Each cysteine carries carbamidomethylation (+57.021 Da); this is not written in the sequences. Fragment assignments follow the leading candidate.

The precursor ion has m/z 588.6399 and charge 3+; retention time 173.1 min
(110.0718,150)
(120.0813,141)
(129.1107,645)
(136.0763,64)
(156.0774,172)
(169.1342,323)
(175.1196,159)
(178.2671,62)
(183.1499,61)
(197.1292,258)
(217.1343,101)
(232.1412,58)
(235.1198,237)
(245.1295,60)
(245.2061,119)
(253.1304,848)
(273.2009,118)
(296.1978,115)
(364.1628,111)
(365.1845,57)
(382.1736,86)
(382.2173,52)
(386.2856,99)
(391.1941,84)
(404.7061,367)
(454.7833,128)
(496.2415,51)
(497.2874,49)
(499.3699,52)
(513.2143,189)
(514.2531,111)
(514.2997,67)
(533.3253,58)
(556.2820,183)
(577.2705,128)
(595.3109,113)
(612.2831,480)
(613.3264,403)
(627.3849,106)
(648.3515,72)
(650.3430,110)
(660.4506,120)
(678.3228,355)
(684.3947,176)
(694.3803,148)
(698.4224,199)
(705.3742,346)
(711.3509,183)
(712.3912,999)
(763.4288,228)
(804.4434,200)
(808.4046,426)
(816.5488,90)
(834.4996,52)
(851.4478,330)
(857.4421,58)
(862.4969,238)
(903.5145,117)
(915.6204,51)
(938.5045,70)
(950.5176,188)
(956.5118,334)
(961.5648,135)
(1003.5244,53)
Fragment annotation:
m/z 156.0774: y1+ +H
m/z 253.1304: y2+ +P
m/z 382.1736: y3+ +E
m/z 513.2143: y4+ +M
m/z 612.2831: y5+ +V
m/z 711.3509: y6+ +V
m/z 808.4046: y7+ +P
m/z 404.7061: y7++
m/z 197.1292: b2+ +VP
m/z 613.3264: b6+
m/z 712.3912: b7+ +V
m/z 956.5118: b9+ +PF
m/z 235.1198: y2-H2O+
m/z 364.1628: y3-H2O+
m/z 595.3109: b6-H2O+
m/z 694.3803: b7-H2O+
m/z 938.5045: b9-H2O+
m/z 169.1342: a2+
m/z 684.3947: a7+
m/z 217.1343: internal-PF-CO
m/z 245.1295: internal-PF
m/z 296.1978: internal-PVV
m/z 514.2531: internal-PTLSD
m/z 556.2820: internal-PVVME
m/z 110.0718: imm(H)
m/z 120.0813: imm(F)
What it could be:
1) VPTLSDVPFPVVMEPH [99%]
Explained intensity: 57% | Backbone bonds with an ion: 10 of 15 | Protein match: Small ribosomal subunit protein uS4 (rpsD, Q2K7U4) | Location: 182-197 | Organism: Rhizobium etli | Termini: one end was not made by the enzyme

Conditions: Material from Rhizobium etli CFN 42 was analysed. Comparative proteomics of Rhizobium etli CFN42 grown free-living for 6 h in ammonium-succinate minimal medium versus bacteroids isolated from Phaseolus vulgaris nodules at 18 days post-inoculation. Protein profiles were used to identify condition-specific isoenzymes and to infer transcriptional regulatory networks for each state. Conditions of this sample: strain: CFN42; material: free-living cells; setting: free-living culture; time: 6 h growth; medium: minimal medium with ammonium chloride and succinate. Proteins were subjected to digestion with trypsin. Peptides were fragmented with HCD and the spectra were recorded on LTQ.